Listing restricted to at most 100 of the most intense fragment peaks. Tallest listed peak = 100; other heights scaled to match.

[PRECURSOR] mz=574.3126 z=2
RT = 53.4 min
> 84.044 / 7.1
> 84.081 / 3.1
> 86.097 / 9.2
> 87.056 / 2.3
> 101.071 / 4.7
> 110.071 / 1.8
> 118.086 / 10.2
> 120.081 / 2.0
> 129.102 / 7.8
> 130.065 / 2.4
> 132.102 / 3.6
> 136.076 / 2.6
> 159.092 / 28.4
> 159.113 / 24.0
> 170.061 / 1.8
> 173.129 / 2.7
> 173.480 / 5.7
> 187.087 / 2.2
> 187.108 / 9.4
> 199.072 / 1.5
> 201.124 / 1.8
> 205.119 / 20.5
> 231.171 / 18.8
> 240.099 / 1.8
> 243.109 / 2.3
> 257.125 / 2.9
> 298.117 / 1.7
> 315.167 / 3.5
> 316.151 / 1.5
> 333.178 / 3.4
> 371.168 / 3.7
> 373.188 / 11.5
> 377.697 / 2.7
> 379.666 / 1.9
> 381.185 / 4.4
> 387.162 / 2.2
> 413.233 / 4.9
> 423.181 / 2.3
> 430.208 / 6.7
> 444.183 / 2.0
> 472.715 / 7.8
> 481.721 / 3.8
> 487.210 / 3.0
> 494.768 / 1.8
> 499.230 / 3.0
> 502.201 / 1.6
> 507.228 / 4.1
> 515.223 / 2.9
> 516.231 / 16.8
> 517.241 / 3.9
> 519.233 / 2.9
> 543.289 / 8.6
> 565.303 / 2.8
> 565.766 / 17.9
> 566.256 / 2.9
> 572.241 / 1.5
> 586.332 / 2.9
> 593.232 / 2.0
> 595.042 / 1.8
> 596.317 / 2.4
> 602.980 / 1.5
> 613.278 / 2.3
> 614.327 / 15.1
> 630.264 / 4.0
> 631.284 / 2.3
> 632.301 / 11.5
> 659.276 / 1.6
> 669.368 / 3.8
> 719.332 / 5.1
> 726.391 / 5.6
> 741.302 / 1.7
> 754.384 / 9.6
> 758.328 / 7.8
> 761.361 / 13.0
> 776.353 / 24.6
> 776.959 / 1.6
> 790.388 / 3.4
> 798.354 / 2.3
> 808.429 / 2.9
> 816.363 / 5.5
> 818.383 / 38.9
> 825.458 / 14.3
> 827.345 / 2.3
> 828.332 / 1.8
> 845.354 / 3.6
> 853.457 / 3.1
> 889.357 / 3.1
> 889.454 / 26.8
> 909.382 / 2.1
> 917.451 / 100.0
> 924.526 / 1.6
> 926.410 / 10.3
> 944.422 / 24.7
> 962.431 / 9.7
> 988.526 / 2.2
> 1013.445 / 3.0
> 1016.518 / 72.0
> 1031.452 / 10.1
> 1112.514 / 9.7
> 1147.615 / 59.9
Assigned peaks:
* 132.102 = y1 +L
* 231.171 = y2 +V
* 543.289 = b5
* 614.327 = b6 +A
* 761.361 = b7 +M[Oxidation]
* 381.185 = b7(2+)
* 818.383 = b8 +G
* 917.451 = b9 +V
* 1016.518 = b10 +V
* 596.317 = b6-H2O
* 754.384 = b8-CH4SO
* 853.457 = b9-CH4SO
* 586.332 = a6
* 790.388 = a8
* 889.454 = a9
* 988.526 = a10
* 565.303 = precursor-H2O(2+)
* 1147.615 = precursor
* 84.044 = imm E-H2O
* 86.097 = imm L/I
Possible peptides:
1. RLSGEAM[Oxidation]GVVL (confidence 99%)
Modified residues: oxidation on M7; Calculated mass: 1146.6067 Da; Share of listed intensity explained: 47%; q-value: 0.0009; Protein: Low-density lipoprotein receptor-related protein 5 (LRP5, O75197); Protein positions: 1052-1062; Residues the ladder does not order: R1-E5
Further peaks fit a co-eluting peptide: SVWGSGGGQQSV, 2+, precursor 574.77. Ions: y1 118.086, b2 187.108, y2 205.119, y3 333.178, b3 373.188, b4 430.208, b5 517.241, b7 631.284, y7 632.301, y8 719.332, y9 776.353, b9 816.363, b10 944.422, y10 962.431, b11 1031.452

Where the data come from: The sample was taken from Homo sapiens. Conditions of this sample: run type: fraction series; strain: SK-N-MC expressing HLA-A*02:01; material: cells; health: Ewing sarcoma; treatment: untreated; extract: HLA class I peptides (bb7.2 immunoprecipitation); fraction: 4. The peptides went into the measurement without being digested by a protease. Acquisition instrument: Orbitrap Fusion.